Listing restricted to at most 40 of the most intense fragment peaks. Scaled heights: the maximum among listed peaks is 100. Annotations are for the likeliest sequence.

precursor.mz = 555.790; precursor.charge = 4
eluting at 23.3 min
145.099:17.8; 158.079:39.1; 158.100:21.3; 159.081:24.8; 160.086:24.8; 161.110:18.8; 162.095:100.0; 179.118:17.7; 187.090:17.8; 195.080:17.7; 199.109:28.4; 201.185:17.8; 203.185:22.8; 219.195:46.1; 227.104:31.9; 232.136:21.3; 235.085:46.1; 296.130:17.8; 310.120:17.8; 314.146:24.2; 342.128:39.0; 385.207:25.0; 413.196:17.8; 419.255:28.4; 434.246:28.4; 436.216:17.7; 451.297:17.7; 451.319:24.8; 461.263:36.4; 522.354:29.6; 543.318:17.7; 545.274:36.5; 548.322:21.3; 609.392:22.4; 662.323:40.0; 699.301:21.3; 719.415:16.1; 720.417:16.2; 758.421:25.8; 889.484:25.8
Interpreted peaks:
y1+ 451.319
y2+ 522.354
y3+ 609.392
b3+ 699.301
y4-NH3+ 720.417
Best candidate: [iTRAQ8plex]-SC[Carbamidomethyl]M[Oxidation]LTGTPESVQSAK[iTRAQ8plex]
Confidence: highly likely, 90%
Chemical formula: C78[13C]14H158N24[15N]2O32S2; Calculated monoisotopic mass: 2219.1387 Da; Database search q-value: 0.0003; Source protein: K Homology domain-containing protein (FUBP1, A0ABI7XHV3); Residues: 147-161; Species: Felis catus; Observed mass: 2219.131 Da

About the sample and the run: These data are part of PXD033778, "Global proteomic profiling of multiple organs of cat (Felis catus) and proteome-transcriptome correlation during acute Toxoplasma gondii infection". Organism(s): Felis catus. Sample conditions: time: 7 days post-infection. The digest was prepared with trypsin. These spectra were measured on TripleTOF 5600.